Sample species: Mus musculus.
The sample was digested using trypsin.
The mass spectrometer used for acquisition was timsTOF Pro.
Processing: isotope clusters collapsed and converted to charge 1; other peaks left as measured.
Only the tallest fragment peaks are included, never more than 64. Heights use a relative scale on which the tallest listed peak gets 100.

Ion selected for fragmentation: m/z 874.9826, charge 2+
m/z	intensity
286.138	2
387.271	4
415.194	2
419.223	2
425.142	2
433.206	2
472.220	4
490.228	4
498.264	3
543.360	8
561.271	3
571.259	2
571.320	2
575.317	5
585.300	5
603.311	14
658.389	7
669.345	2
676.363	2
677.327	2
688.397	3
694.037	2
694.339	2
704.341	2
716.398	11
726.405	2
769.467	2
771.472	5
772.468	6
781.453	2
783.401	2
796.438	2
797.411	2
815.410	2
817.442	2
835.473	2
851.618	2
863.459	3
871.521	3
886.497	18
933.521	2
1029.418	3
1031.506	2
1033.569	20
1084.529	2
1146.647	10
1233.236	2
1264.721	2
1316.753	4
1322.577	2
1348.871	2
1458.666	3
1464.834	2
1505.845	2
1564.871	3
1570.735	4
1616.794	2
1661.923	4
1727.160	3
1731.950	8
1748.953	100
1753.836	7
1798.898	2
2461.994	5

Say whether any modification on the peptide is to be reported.
No, there is none to report.

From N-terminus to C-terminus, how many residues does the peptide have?
Residues: 16.

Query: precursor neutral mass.
Taking the proton mass 1.00728 off the m/z and then multiplying by 2 gives 1747.951 Da.

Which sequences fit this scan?
SPTFGLLFDIDGVLVR (99%)

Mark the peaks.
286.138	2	b3
387.271	4	y3
415.194	2	b4-H2O
419.223	2	n/a
425.142	2	n/a
433.206	2	b4
472.220	4	b5-H2O
490.228	4	b5
498.264	3	n/a
543.360	8	y5
561.271	3	n/a
571.259	2	n/a
571.320	2	n/a
575.317	5	a6
585.300	5	b6-H2O
603.311	14	b6
658.389	7	y6
669.345	2	n/a
676.363	2	n/a
677.327	2	n/a
688.397	3	a7
694.037	2	n/a
694.339	2	n/a
704.341	2	n/a
716.398	11	b7
726.405	2	n/a
769.467	2	n/a
771.472	5	y7
772.468	6	n/a
781.453	2	n/a
783.401	2	n/a
796.438	2	n/a
797.411	2	n/a
815.410	2	n/a
817.442	2	n/a
835.473	2	a8
851.618	2	n/a
863.459	3	b8
871.521	3	n/a
886.497	18	y8
933.521	2	n/a
1029.418	3	n/a
1031.506	2	n/a
1033.569	20	y9
1084.529	2	n/a
1146.647	10	y10
1233.236	2	n/a
1264.721	2	n/a
1316.753	4	y12
1322.577	2	n/a
1348.871	2	n/a
1458.666	3	n/a
1464.834	2	n/a
1505.845	2	n/a
1564.871	3	y14
1570.735	4	n/a
1616.794	2	n/a
1661.923	4	y15
1727.160	3	n/a
1731.950	8	n/a
1748.953	100	precursor
1753.836	7	n/a
1798.898	2	n/a
2461.994	5	n/a

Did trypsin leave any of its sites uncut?
No, none.